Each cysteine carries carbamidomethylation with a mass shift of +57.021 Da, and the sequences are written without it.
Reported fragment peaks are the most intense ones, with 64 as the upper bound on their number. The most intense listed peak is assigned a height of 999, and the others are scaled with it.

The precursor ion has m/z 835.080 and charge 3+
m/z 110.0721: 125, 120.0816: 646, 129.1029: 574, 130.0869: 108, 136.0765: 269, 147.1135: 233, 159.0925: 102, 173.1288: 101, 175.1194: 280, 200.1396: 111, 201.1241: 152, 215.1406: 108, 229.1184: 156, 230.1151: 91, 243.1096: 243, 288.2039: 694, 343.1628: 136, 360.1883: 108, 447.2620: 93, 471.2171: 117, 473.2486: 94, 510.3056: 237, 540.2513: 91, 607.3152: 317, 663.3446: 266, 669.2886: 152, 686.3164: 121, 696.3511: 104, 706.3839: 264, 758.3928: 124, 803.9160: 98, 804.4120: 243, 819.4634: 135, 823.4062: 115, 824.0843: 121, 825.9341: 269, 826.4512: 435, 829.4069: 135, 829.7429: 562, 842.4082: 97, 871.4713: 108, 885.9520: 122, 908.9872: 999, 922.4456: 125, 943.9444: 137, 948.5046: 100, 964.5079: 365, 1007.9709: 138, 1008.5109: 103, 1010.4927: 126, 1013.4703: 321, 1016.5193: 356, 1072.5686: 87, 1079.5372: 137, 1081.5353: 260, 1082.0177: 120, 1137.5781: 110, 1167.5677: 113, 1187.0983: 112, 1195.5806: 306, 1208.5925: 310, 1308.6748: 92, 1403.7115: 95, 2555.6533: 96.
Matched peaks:
- 129.1029: y1-H2O
- 130.0869: y1-NH3
- 147.1135: y1
- 201.1241: a2
- 229.1184: b2
- 343.1628: b3
- 471.2171: b4
- 510.3056: PLGNK internal
- 540.2513: b5-H2O
- 607.3152: y5
- 669.2886: b6-NH3
- 686.3164: b6
- 706.3839: y6
- 803.9160: y14²⁺
- 804.4120: y14²⁺+i
- 819.4634: y7
- 842.4082: b15²⁺
- 908.9872: y16²⁺
- 948.5046: y8
- 964.5079: y17-NH3²⁺
- 1016.5193: y18²⁺
- 1079.5372: y9
- 1137.5781: y20²⁺
- 1208.5925: y10
Putative IDs:
- IDNQSQPLGNKVEMEIVSMLEK at M+1: 0.90
Monoisotopic mass: 2501.2506 Da | Backbone bonds with an ion: 12 of 21 | Source protein: Tropomodulin-1 (TMOD1, P28289) | Species: Homo sapiens | Precursor neutral mass: 2502.218 Da (M+1 peak)

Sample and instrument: Source organism: Homo sapiens. Digestion enzyme: trypsin. Tandem mass spectra were obtained by HCD.